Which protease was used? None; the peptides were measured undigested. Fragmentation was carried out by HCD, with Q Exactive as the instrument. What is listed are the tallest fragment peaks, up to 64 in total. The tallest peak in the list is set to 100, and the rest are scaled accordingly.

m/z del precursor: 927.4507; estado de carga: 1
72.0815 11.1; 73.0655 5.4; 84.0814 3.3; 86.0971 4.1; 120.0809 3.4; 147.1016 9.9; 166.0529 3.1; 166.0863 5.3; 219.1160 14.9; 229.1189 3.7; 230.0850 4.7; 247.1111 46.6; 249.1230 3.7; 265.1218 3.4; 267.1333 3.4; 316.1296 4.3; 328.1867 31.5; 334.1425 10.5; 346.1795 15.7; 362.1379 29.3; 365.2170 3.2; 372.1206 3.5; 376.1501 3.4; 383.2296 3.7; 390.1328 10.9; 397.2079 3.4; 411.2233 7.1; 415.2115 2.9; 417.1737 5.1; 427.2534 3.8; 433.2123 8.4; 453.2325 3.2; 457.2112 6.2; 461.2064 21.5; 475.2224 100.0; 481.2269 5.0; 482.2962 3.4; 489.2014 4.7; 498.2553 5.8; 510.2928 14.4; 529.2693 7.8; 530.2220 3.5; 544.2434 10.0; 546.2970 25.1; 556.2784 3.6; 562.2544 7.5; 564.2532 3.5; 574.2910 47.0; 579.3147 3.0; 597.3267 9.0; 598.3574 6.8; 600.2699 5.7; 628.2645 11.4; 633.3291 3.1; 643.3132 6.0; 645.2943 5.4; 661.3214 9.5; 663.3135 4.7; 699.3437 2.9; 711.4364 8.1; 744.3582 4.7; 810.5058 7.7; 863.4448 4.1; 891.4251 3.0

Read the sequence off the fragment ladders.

Precursor m/z 927.4507 at 1+ works out to 926.443 Da neutral mass.

The y ions, taken from the C-terminus, build up from water plus a proton (19.018):
y1 166.0863: +147.0685 = F
y2 267.1333: +101.0470 = T
y(n) 453.2325: +186.0992 = perhaps W, or S + V (order unknown)
y(n) 600.2699: +147.0374 = M(+15.99)
y(n) 699.3437: +99.0738 = V
Whole peptide (MH+) minus the last y ion: 228.11 = perhaps D + L/I, or E + V, or M + P (order unknown)

The b-ion series, read from the N-terminus, with a start of 1.007 (one proton):
b2 229.1189: +228.1116 = perhaps D + L/I, or E + V, or M + P (order unknown)
b3 328.1867: +99.0678 = V
b4 475.2224: +147.0357 = M(+15.99)
b5 574.2910: +99.0686 = V
b6 661.3214: +87.0304 = S
The gap from the last b ion to the whole peptide (MH+, less water) is 248.12, which corresponds to perhaps F + T (order unknown)

These steps get as far as {228.1116}VM[+15.9949]VSTF, leaving the gaps open.

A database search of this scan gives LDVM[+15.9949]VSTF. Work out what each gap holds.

LD weighs 228.111, for the gap of 228.1116.
The peptide's calculated mass is 926.442 Da.

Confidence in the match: 99%
Ion assignments: y1 166.0863 | y2 267.1333 | y4 453.2325 | y5 600.2699 | y6 699.3437 | b2 229.1189 | b3 328.1867 | b4 475.2224 | b5 574.2910 | b6 661.3214 | y2-H2O 249.1230 | b4-CH4SO 411.2233 | b4-H2O 457.2112 | b5-CH4SO 510.2928 | b5-H2O 556.2784 | b6-CH4SO 597.3267 | b6-H2O 643.3132 | b7-H2O 744.3582 | a5 546.2970 | a6 633.3291 | int M[+15.9949]VS 334.1425 | int VM[+15.9949]V 346.1795 | int DVM[+15.9949] 362.1379 | int VM[+15.9949]VS 433.2123 | int DVM[+15.9949]V 461.2064 | imm. V 72.0815 | imm. L/I 86.0971 | imm. F 120.0809